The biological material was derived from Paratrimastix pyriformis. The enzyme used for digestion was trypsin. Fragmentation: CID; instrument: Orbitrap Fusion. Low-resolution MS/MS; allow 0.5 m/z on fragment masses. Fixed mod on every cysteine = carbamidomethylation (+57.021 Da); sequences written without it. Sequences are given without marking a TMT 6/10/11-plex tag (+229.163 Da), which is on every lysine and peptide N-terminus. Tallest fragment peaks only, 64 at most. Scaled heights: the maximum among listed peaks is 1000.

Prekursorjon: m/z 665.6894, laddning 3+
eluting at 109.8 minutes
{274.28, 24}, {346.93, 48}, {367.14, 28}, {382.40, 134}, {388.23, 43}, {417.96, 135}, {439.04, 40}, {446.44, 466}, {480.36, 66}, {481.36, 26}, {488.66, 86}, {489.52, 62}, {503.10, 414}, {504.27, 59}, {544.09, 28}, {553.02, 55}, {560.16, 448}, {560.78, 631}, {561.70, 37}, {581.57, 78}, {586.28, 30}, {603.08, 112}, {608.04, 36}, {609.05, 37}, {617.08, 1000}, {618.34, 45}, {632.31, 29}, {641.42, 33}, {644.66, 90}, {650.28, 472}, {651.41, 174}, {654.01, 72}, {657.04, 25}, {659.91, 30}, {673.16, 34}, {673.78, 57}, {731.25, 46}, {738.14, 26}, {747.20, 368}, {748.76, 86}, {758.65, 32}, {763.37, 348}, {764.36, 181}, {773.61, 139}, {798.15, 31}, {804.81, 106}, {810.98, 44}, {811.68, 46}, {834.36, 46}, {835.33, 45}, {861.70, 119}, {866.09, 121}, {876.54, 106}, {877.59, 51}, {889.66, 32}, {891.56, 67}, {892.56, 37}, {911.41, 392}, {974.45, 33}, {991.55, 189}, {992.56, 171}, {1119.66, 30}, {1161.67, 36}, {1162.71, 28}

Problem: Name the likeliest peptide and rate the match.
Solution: HIPDAAGLDLLM(ox)DNVR
Match confidence: 99%
Not ruled out: n/a

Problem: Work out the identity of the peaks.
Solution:
b10++ or y11++: 617.08
b9++: 560.78
y5: 650.28
b7++: 446.44
y4 or b8++: 503.10
b15++: 911.41
b12++: 747.20
y6: 763.37
y8: 991.55
y6 isotope: 764.36
y5 isotope: 651.41
b6++: 417.96
b5++ or y6++: 382.40
b14++: 861.70
b13++: 804.81
y7: 876.54
y10++: 581.57
b7: 891.56
b2: 480.36
y9++: 553.02
y7 isotope: 877.59
b6: 834.36
y3: 388.23
b7 isotope: 892.56
y10: 1161.67
y14++: 758.65
b9: 1119.66
y5-H2O: 632.31
y10 isotope: 1162.71
b1: 367.14
b2 isotope: 481.36
y2: 274.28

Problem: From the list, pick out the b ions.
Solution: b1, b2, b6, b7, b9, b12, b13, b14 and b15.